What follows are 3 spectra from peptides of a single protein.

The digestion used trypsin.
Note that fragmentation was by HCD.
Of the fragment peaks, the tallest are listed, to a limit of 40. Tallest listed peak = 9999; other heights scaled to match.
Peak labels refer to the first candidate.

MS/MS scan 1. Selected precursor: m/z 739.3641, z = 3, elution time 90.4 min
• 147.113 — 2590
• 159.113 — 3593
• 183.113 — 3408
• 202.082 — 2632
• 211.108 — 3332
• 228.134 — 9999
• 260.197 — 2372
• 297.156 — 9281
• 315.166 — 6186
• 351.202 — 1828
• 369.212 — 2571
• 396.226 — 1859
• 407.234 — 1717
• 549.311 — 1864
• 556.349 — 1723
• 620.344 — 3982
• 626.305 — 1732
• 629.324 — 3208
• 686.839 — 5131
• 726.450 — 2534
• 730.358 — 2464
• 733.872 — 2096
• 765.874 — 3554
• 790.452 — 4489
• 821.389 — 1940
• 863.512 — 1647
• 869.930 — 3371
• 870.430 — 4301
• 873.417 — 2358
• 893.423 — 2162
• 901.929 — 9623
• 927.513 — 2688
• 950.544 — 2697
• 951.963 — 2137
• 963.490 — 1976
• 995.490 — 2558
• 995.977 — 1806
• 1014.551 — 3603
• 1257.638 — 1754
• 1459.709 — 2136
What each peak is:
  147.113 y1
  202.082 NS internal
  211.108 b2-NH3
  228.134 b2
  260.197 y2
  297.156 b3-H2O
  315.166 b3
  396.226 b4-H2O
  407.234 y3
  549.311 y5
  556.349 y6-CH4SO
  620.344 y6
  629.324 y12(2+)
  686.839 y13(2+)
  726.450 y8-CH4SO
  730.358 y14(2+)
  733.872 y15-CH4SO(2+)
  765.874 y15(2+)
  790.452 y8
  821.389 y16-NH3(2+)
  863.512 y9-CH4SO
  869.930 y18-CH4SO(2+)
  870.430 y18-CH4SO(2+) isotope
  873.417 y17(2+)
  893.423 y18-NH3(2+)
  901.929 y18(2+)
  927.513 y9
  950.544 y10-CH4SO
  1014.551 y10
  1257.638 y12
  1459.709 y14
Match: INSVGSQASDGWSHGIAAAM(+15.99)LK
Confidence: 0.99
Competing matches: nothing close

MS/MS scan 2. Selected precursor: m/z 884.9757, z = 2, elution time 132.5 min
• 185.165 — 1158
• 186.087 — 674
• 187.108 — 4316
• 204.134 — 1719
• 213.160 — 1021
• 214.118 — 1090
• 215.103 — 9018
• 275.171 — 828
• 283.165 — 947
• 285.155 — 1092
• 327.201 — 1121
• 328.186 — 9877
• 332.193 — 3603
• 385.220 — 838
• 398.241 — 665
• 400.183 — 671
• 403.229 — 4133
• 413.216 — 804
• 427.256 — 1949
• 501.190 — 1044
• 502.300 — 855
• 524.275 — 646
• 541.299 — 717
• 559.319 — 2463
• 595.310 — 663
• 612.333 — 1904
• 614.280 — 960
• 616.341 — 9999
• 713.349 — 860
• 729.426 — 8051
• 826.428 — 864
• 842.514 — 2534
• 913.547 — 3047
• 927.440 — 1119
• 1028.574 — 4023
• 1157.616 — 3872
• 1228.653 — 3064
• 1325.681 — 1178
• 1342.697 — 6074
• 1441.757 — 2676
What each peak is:
  185.165 VI-CO internal
  186.087 NA internal
  187.108 a2
  204.134 y2
  213.160 VI internal
  214.118 VN internal
  215.103 b2
  275.171 y3
  285.155 VNA internal
  327.201 IVN internal
  328.186 b3
  332.193 y4
  398.241 IVNA internal
  403.229 y5
  427.256 b4
  502.300 y6
  524.275 b5-NH3
  541.299 b5
  559.319 y7
  595.310 b6-NH3
  612.333 b6
  616.341 y8
  729.426 y9
  842.514 y10
  913.547 y11
  927.440 b9
  1028.574 y12
  1157.616 y13
  1228.653 y14
  1325.681 y15-NH3
  1342.697 y15
  1441.757 y16
Match: DVIVNAEDAIIGGVAGAGK
Confidence: 0.99
Competing matches: nothing close

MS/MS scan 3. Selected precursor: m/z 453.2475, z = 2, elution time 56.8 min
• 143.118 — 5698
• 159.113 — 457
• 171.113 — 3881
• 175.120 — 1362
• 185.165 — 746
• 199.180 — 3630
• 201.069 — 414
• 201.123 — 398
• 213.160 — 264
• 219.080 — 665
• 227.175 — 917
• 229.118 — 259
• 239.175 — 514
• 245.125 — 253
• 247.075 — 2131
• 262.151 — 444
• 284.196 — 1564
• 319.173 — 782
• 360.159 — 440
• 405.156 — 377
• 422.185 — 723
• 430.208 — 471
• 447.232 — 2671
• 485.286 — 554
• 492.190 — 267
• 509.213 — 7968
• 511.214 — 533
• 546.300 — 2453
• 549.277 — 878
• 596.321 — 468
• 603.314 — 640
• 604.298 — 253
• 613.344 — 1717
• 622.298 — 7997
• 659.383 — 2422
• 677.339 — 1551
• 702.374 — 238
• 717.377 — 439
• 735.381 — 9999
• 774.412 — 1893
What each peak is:
  143.118 a2
  171.113 b2
  175.120 y1
  185.165 VL-CO internal
  199.180 LL-CO internal
  201.123 LS internal
  213.160 VL internal
  227.175 LL internal
  245.125 y2-NH3
  262.151 y2
  284.196 b3
  405.156 y3-NH3
  422.185 y3
  492.190 y4-NH3
  509.213 y4
  622.298 y5
  717.377 y6-H2O
  735.381 y6
Match: AVLLSC(+57.02)SR
Confidence: 0.99
Competing matches: nothing close

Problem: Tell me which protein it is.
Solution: Acyl-coenzyme A dehydrogenase (Bd2174, Q6ML47, Bdellovibrio bacteriovorus).

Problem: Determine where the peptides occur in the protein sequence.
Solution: DVIVNAEDAIIGGVAGAGK (352-370), AVLLSCSR (562-569), INSVGSQASDGWSHGIAAAMLK (692-713).

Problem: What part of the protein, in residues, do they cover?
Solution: Coverage: 49 of 816 residues, 6%.